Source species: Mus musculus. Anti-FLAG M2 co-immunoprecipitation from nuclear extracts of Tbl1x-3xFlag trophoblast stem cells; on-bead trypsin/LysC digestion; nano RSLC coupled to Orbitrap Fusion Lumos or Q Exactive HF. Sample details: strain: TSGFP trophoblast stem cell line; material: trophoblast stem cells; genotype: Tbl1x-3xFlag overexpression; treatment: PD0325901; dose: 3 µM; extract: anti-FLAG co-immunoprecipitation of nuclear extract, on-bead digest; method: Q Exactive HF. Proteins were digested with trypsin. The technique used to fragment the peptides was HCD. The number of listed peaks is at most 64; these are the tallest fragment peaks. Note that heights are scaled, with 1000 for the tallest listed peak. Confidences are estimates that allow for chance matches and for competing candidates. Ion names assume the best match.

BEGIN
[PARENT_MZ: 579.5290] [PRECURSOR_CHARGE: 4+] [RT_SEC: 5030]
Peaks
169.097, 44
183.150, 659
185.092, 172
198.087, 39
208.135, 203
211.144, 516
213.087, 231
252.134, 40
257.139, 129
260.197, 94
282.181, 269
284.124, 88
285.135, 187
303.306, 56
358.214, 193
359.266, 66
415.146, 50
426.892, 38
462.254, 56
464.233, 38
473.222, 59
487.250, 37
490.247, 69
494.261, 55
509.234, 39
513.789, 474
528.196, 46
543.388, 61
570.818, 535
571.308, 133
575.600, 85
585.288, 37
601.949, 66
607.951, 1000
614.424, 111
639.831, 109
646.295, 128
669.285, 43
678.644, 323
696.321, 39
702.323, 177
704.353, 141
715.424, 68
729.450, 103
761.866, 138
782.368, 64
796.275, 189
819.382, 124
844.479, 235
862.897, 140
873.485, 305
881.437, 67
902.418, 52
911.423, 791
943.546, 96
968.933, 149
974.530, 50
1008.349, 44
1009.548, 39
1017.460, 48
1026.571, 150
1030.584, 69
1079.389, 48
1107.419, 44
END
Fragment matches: 169.097 -> AP internal | 183.150 -> a2 | 185.092 -> PS internal | 211.144 -> b2 | 213.087 -> PD internal | 282.181 -> b3 | 284.124 -> APD internal | 358.214 -> y6^2 | 415.146 -> DPSD internal | 426.892 -> y11^3 | 494.261 -> b5 | 509.234 -> y18^4 | 513.789 -> y9^2 | 571.308 -> y10^2 | 575.600 -> y15^3 | 607.951 -> y16^3 | 639.831 -> y11^2 | 646.295 -> y17^3 | 678.644 -> y18^3 | 702.323 -> y19^3 | 704.353 -> y12^2 | 715.424 -> y6 | 761.866 -> y13^2 | 819.382 -> y14^2 | 862.897 -> y15^2 | 902.418 -> y16-H2O^2 | 911.423 -> y16^2 | 968.933 -> y17^2 | 1009.548 -> y9-NH3 | 1017.460 -> y18^2 | 1026.571 -> y9
Sequence: PLAPDPSDDEHDPVDSISRPR
Estimated confidence: near certain
Not ruled out: none
PTMs: none; Chemical formula: C97H151N29O37; Matched intensity: 67%; Protein: Unconventional myosin-XVIIIa (Myo18a, Q9JMH9); Residues: 2010-2030; Organism: Mus musculus; Observed mass: 2314.087 Da; Residues whose order the peaks leave open: P1-L2, P13-D15, S16-R21